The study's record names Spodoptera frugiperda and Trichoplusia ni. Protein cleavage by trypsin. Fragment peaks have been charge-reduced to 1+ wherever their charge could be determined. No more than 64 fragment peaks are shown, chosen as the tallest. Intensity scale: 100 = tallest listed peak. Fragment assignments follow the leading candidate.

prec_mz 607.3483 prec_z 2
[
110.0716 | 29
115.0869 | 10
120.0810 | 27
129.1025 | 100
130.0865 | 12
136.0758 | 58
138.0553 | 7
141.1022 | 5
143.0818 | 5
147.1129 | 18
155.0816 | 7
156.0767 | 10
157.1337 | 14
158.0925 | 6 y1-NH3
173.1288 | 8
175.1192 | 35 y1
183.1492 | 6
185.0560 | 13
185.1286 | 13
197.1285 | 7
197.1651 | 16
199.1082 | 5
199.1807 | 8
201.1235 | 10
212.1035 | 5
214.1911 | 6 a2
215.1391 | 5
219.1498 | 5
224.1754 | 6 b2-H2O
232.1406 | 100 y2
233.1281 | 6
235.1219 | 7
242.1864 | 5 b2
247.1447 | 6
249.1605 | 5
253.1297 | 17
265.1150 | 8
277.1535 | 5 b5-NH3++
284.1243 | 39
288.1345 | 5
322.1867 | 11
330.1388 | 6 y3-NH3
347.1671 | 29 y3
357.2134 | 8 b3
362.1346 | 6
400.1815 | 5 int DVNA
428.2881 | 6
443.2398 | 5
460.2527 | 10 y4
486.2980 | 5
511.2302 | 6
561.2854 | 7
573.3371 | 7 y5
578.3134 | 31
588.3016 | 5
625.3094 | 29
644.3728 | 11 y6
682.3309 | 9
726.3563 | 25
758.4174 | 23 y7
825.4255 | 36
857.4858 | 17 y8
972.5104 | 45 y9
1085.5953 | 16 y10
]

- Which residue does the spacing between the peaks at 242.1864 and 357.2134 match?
  The two peaks differ by 115.0270; this matches aspartate (D), residue mass 115.0269.

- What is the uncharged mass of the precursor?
  1212.682 Da, where the mass equals 2 times (m/z − 1.00728).

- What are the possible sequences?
  KIDVNALIDGR (prob. 99%)

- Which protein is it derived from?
  Myotrophin (LOC118271705, A0A2H1W9T4, Spodoptera frugiperda), residues 24 to 34.

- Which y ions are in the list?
  y1, y2, y3, y4, y5, y6, y7, y8, y9 and y10.